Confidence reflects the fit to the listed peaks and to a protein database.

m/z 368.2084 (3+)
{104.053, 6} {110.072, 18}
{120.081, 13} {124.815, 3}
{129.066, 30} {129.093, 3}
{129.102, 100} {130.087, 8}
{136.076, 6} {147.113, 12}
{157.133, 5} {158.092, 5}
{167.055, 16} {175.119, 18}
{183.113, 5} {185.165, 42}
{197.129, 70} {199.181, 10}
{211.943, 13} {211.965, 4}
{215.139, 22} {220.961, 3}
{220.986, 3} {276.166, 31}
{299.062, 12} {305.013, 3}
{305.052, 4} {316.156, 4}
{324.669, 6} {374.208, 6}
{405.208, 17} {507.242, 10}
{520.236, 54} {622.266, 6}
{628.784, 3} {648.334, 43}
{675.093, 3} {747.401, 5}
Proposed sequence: EILVKDETR
Est. probability: 0.99
Competing matches: -
Modifications: none | Theoretical neutral mass: 1101.6030 Da | Mass error: +0.3 ppm | Matched intensity: 34% | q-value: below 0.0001 | Protein: 23S rRNA (guanosine(2553)-2'-O)-methyltransferase RlmP (rlmP, P94538) | Protein's organism: Bacillus subtilis | Measured neutral mass: 1101.603 Da
Ions assigned: 158.092 (y1-NH3) | 175.119 (y1) | 215.139 (a2) | 276.166 (y2) | 316.156 (y5-NH3^2) | 324.669 (y5^2) | 374.208 (y6^2) | 405.208 (y3) | 520.236 (y4) | 648.334 (y5) | 747.401 (y6)

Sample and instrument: Sampled organism(s): Bacillus subtilis subsp. subtilis str. 168. The sample: strain: 168. The proteins had been digested by trypsin. Instrument: Q Exactive.